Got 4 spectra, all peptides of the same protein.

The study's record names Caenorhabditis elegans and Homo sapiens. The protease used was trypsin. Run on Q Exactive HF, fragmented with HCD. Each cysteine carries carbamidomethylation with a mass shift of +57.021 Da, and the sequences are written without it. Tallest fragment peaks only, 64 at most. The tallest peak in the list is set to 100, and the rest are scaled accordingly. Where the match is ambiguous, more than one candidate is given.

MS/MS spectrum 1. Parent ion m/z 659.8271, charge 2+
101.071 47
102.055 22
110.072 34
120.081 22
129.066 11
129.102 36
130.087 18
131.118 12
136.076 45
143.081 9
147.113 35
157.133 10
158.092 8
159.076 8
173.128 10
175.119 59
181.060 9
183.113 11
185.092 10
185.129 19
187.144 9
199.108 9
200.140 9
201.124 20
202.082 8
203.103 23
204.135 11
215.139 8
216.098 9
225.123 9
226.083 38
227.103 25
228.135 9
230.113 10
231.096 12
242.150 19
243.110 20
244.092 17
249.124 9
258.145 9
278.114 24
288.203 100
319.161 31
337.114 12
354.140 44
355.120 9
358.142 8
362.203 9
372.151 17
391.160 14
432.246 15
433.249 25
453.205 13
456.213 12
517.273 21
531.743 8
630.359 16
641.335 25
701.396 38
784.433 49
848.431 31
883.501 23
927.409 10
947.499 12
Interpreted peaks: y1 +R = 175.119; y2 +I = 288.203; y4 +ND = 517.273; y5 +I = 630.359; y6 +A = 701.396; y7 +M[Oxidation] = 848.431; y8 +V = 947.499; b2 +EN = 244.092; b3 +Q = 372.151; y1-NH3 = 158.092; y7-CH4SO = 784.433; y8-CH4SO = 883.501; b2-H2O = 226.083; b3-H2O = 354.140; b4-H2O = 453.205; a1 = 102.055; a2 = 216.098; Q immonium = 101.071
ID: ENQVM[Oxidation]AINDIR (prob. 99%)

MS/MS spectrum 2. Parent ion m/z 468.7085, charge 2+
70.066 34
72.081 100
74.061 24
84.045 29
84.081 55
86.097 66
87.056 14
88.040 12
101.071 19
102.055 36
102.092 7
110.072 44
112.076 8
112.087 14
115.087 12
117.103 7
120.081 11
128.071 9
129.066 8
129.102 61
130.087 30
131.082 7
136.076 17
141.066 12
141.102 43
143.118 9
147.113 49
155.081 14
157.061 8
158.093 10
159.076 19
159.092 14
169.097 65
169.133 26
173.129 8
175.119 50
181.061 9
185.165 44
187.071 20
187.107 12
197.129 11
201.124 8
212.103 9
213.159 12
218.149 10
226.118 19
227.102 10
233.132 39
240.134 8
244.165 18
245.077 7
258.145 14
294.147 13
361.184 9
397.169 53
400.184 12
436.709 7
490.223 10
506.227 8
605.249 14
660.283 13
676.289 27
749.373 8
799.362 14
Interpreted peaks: y1 +R = 175.119; y3 +AD = 361.184; y4 +E = 490.223; y5 +D = 605.249; y6 +A = 676.289; y1-NH3 = 158.093; b2-CH4SO = 197.129; a2 = 233.132; precursor-CH4SO^2 = 436.709; E-H2O immonium = 84.045; L/I immonium = 86.097; D immonium = 88.040; E immonium = 102.055; R-NH3 immonium = 112.087
ID: M[Oxidation]LADEADR (prob. 99%)

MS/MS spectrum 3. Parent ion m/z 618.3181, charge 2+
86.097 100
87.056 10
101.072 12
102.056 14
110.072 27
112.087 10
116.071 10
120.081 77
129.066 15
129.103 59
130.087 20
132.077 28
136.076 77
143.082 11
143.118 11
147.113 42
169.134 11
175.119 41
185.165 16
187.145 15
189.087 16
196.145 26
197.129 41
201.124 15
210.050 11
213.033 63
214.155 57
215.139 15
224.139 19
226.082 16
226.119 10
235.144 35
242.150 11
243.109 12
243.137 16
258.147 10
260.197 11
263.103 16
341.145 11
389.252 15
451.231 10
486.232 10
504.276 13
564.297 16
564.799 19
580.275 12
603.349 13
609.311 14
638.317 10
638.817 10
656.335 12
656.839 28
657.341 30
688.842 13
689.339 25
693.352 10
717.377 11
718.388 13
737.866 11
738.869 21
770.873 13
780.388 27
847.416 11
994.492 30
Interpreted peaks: y1 +K = 147.113; y3 +NK = 389.252; y4 +D = 504.276; y5 +V = 603.349; y7 +DE = 847.416; y8 +F = 994.492; b2 +QI = 242.150; y1-H2O = 129.103; y1-NH3 = 130.087; b2-H2O = 224.139; b4-H2O = 486.232; a1 = 101.072; a2 = 214.155; precursor-H2O^2 = 609.311; L/I immonium = 86.097; N immonium = 87.056; E immonium = 102.056; F immonium = 120.081
ID: QIFDEVDNKK (prob. 99%)

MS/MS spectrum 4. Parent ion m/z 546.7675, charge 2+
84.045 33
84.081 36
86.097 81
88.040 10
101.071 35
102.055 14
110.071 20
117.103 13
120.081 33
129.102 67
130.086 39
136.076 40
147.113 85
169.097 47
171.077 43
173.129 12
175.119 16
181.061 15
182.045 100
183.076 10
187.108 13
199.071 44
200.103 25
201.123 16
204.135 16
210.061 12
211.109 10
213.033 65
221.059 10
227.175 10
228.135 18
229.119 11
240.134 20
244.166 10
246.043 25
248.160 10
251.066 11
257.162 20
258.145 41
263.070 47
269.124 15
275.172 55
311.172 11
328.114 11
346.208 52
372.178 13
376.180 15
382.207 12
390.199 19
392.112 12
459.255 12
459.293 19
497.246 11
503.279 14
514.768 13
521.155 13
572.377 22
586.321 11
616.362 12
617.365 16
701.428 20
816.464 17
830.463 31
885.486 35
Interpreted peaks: y1 +K = 147.113; y2 +Q = 275.172; y3 +A = 346.208; y4 +L = 459.293; y5 +L = 572.377; y7 +EE = 830.463; b2 +DM[Oxidation] = 263.070; b3 +E = 392.112; b4 +E = 521.155; y1-H2O = 129.102; y1-NH3 = 130.086; y2-H2O = 257.162; y2-NH3 = 258.145; b2-CH4SO = 199.071; b3-CH4SO = 328.114; a1 = 88.040; precursor-CH4SO^2 = 514.768; internal-EEL = 372.178; E-H2O immonium = 84.045; K-NH3 immonium = 84.081; L/I immonium = 86.097; Q immonium = 101.071; E immonium = 102.055
ID: DM[Oxidation]EELLAQK (prob. 99%)

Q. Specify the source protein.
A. Protein containing ALS2cr12 (ALS2CR12) signature (B0507.8, Q22882, Caenorhabditis elegans).

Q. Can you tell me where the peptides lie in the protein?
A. MLADEADR (49-56), QIFDEVDNKK (140-149), DMEELLAQK (150-158), ENQVMAINDIR (187-197).

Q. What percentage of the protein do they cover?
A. In residues: 38 of 396, or 10%.